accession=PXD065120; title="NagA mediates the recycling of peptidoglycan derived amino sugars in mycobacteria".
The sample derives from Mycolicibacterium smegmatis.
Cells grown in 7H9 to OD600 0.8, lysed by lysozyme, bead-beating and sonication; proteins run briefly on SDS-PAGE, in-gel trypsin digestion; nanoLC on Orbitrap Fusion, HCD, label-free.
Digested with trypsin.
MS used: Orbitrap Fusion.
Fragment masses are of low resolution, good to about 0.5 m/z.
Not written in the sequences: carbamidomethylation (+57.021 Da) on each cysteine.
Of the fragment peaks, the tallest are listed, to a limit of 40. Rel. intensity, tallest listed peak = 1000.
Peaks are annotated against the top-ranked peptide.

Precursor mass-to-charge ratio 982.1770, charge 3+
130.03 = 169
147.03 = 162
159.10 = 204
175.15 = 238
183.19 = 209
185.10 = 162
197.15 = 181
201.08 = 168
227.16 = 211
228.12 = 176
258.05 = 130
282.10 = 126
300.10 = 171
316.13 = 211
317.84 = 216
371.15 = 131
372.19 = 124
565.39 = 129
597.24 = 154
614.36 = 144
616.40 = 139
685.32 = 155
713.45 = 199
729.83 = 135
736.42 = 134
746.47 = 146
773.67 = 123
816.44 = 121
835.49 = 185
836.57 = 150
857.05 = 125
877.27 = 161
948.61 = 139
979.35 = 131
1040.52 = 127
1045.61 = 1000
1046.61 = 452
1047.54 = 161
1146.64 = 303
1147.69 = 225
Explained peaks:
y1 +R	175.15
y6	736.42
y7 +V	835.49
y8 +I	948.61
y9 +P	1045.61
y10 +T	1146.64
b5	614.36
b6 +V	713.45
y3-NH3	371.15
b5-NH3	597.24
Imm-W	159.10
y9 13C	1046.61
y10 13C	1147.69
Best hit: GKLWEVTATDEAVQGNVTPIVSNFNVR (probable, 90%)
Mods: none
Calculated monoisotopic mass: 2943.5090 Da
Precursor mass error: +0.0 ppm
Cleavages seen: 8 of 26
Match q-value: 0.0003
Protein match: MPT63-like domain-containing protein (MSMEI_5264, I7G7L1)
Protein's organism: Mycolicibacterium smegmatis
Measured neutral mass: 2943.509 Da
Residues whose order the peaks leave open: G1-E5, T7-V17, S22-V26